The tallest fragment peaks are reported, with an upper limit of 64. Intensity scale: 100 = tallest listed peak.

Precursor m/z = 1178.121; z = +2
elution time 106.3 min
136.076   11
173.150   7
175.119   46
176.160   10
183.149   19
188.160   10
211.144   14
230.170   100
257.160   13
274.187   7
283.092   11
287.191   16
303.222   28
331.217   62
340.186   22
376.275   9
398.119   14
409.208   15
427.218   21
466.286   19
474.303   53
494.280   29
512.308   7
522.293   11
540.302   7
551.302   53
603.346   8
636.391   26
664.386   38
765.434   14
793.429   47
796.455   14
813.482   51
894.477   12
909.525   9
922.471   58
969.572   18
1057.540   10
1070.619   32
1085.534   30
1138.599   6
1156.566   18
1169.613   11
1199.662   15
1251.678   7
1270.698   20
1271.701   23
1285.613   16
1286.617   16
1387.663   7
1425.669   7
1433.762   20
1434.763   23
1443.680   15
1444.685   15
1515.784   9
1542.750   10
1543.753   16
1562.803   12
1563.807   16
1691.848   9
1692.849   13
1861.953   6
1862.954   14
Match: [TMT6plex]-TYGLEEYAETGVPIESIVR - firm
Chemical formula: C103[13C]4H168N23[15N]O35 | Monoisotopic mass: 2354.2208 Da | Bonds covered: 16 of 18 | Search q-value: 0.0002 | Neutral mass: 2354.227 Da | Order not fixed by the main ion series: P13-I14, S16-I17
Identified fragments: immonium Y at 136.076 | y_1 at 175.119 | internal PI-CO at 183.149 | internal PI at 211.144 | whole tag at 230.170 | y_2-NH3 at 257.160 | y_2 at 274.187 | a_1 at 303.222 | b_1 at 331.217 | internal PIE at 340.186 | internal PIES at 427.218 | a_2 at 466.286 | y_4 at 474.303 | b_2 at 494.280 | internal PIESI at 540.302 | b_3 at 551.302 | y_5 at 603.346 | a_4 at 636.391 | b_4 at 664.386 | a_5 at 765.434 | b_5 at 793.429 | y_7-NH3 at 796.455 | y_7 at 813.482 | a_6 at 894.477 | b_6 at 922.471 | y_9 at 969.572 | a_7 at 1057.540 | y_10 at 1070.619 | b_7 at 1085.534 | b_8 at 1156.566 | p-NH3++ at 1169.613 | y_11 at 1199.662 | y_12 at 1270.698 | y_12 13C at 1271.701 | b_9 at 1285.613 | b_9 13C at 1286.617 | b_11-H2O at 1425.669 | y_13 at 1433.762 | y_13 13C at 1434.763 | b_11 at 1443.680 | b_11 13C at 1444.685 | b_12 at 1542.750 | b_12 13C at 1543.753 | y_14 at 1562.803 | y_14 13C at 1563.807 | y_15 at 1691.848 | y_15 13C at 1692.849 | y_17 at 1861.953 | y_17 13C at 1862.954

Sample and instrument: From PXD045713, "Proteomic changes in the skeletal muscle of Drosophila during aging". The sample comes from Drosophila melanogaster. The sample: run type: fraction series; strain: w1118; material: thorax (skeletal muscle), male; mixed conditions: age 1 week and 8 weeks; fraction: 11. The proteins had been digested by trypsin. Recorded with HCD fragmentation (instrument: Orbitrap Fusion).